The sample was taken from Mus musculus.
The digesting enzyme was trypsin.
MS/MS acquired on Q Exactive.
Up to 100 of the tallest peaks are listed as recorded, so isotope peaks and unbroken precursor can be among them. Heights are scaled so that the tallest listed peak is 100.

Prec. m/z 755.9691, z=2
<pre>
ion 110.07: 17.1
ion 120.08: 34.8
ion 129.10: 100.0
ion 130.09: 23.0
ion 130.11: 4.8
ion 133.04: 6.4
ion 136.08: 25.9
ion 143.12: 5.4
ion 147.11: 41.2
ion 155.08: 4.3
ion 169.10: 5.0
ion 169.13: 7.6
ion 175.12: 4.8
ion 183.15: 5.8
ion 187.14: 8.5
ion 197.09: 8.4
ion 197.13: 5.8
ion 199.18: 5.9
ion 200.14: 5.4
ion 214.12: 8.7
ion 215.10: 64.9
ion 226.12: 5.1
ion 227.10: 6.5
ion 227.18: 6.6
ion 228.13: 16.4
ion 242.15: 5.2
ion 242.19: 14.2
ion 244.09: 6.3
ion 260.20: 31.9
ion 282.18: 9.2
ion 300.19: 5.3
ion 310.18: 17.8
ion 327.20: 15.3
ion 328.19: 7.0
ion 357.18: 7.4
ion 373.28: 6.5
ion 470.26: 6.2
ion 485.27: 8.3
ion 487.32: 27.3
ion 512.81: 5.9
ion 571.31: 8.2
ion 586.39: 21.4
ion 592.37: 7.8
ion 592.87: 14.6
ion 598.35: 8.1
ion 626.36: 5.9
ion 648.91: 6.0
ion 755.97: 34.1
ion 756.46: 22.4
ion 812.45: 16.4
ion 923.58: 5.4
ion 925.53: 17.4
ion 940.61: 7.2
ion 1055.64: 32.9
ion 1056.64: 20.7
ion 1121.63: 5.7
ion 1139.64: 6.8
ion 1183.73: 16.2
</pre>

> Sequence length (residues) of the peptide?
The peptide has 13 residues.

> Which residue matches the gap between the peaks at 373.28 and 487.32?
Difference 114.04, in line with asparagine (N) (residue mass 114.04).

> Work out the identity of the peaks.
147.11 (y1) | 260.20 (y2) | 373.28 (y3) | 487.32 (y4) | 586.39 (y5) | 940.61 (y8) | 1055.64 (y9) | 1183.73 (y10) | 592.37 (y10^2) | 648.91 (y11^2) | 215.10 (b2) | 328.19 (b3) | 571.31 (b5) | 812.45 (b7) | 925.53 (b8) | 512.81 (b9^2) | 626.36 (b11^2) | 129.10 (y1-H2O) | 130.09 (y1-NH3) | 242.19 (y2-H2O) | 923.58 (y8-NH3) | 197.09 (b2-H2O) | 310.18 (b3-H2O) | 1121.63 (b10-NH3) | 300.19 (a3) | 755.97 (parent^2) | 199.18 (LI-CO internal) | 200.14 (NL-CO internal) | 214.12 (VN internal) | 227.18 (LI internal) | 228.13 (NL internal) | 242.15 (QL internal) | 244.09 (DQ internal) | 327.20 (IVN internal) | 357.18 (DQL internal) | 470.26 (DQLI internal) | 485.27 (LKDQ internal) | 130.11 (y1-H2O+i) | 1056.64 (y9+i)

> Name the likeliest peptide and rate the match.
[Acetyl]-ATLKDQLIVNLLK (confident, 99%)

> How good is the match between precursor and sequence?
We calculate m/z 755.9638, so the error is +7.0 ppm.

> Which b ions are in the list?
b2, b3, b5, b7, b8, b9 and b11.

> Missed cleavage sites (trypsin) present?
Uncut after K4; total 1.